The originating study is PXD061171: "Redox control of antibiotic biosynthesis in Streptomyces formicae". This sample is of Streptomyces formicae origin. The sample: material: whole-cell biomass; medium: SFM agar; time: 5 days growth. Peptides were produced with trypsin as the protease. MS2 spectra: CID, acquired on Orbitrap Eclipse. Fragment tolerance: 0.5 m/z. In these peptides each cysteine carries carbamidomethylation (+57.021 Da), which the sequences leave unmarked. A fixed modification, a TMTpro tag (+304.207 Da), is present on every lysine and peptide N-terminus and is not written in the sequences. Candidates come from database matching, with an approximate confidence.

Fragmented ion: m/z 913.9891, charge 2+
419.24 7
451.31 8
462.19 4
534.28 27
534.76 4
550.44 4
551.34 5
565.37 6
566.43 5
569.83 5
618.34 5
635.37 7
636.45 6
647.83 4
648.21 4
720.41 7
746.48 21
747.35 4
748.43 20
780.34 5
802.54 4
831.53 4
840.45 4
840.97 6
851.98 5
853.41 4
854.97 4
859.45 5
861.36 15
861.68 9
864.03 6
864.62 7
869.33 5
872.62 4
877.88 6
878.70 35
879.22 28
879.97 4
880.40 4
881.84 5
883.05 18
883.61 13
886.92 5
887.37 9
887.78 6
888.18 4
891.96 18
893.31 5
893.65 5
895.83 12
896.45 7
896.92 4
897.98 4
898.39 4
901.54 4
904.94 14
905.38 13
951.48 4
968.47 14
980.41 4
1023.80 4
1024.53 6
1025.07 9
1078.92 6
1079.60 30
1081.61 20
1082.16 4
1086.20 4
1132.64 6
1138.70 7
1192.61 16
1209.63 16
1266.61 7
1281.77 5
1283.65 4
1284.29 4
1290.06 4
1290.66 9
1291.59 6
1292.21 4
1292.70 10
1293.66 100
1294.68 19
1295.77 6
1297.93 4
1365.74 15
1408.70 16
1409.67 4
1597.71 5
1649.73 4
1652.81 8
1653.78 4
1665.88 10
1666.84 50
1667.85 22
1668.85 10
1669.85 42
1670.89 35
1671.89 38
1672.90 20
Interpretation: NDTLYGLGAGVWTR
Chance of being right: 99%
Modified residues: only the fixed ones | Precursor error: -0.6 ppm | Matched intensity: 38% | Cleavages seen: 11 of 13 | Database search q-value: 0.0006 | Peptide ends: one end was not made by the enzyme
Ion assignments:
419.24  b1
462.19  y3
534.28  b2
635.37  b3
720.41  a4
746.48  y7
747.35  y7 iso1
748.43  b4
859.45  y8
883.61  a5
898.39  y9-18
904.94  parent-18^2
951.48  b6-17
968.47  b6
1079.60  y10
1081.61  b7
1138.70  b8
1192.61  y11
1209.63  b9
1266.61  b10
1293.66  y12
1294.68  y12 iso1
1365.74  b11
1408.70  y13
1409.67  y13 iso1
1652.81  b13
1653.78  b13 iso1